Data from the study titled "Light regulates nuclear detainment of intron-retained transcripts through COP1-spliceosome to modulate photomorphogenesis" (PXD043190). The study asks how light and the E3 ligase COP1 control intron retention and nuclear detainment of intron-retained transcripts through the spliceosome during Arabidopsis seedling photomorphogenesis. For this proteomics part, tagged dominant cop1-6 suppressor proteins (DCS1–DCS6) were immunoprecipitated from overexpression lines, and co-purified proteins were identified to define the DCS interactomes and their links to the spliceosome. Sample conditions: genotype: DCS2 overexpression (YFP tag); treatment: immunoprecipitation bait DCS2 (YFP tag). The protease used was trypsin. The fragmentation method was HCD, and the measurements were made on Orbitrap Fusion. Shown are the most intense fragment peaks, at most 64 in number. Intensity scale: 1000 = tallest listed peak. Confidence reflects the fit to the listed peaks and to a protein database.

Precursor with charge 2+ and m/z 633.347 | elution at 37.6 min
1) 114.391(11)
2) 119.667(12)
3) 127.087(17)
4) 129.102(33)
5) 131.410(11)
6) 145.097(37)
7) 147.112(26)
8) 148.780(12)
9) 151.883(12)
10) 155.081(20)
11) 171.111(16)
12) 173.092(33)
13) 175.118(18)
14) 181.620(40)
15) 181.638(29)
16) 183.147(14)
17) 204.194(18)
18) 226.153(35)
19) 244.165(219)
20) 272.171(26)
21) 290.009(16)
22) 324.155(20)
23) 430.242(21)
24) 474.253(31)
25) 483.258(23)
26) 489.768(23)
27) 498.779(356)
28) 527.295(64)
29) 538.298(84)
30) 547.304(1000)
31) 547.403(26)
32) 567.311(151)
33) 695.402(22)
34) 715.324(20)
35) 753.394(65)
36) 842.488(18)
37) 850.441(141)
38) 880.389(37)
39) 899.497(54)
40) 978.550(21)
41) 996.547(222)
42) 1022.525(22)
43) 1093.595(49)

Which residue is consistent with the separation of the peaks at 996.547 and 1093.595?
They sit 97.048 apart, and that matches proline (P) (residue mass 97.053).

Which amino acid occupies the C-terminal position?
K, lysine.

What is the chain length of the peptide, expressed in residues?
12 residues in total.

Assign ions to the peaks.
y1-18 129.10; a2 145.10; y1 147.11; b2-18 155.08; b2 173.09; y2-18 226.15; y2 244.17; internal PPE 324.16; internal PGFK 430.24; y9-18^2+ 489.77; y9^2+ 498.78; internal PPGFK 527.30; y10-18^2+ 538.30; y10^2+ 547.30; y5 567.31; y6 695.40; y8 899.50; y9 996.55; b10 1022.53; y10 1093.60

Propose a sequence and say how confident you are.
TAPPGFKPPEPK - 0.99

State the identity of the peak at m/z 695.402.
The signal at m/z 695.402 is annotated y6: the last 6 residues (KPPEPK), charge 1+.

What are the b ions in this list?
b2 and b10.

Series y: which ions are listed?
y1, y2, y5, y6, y8, y9 and y10.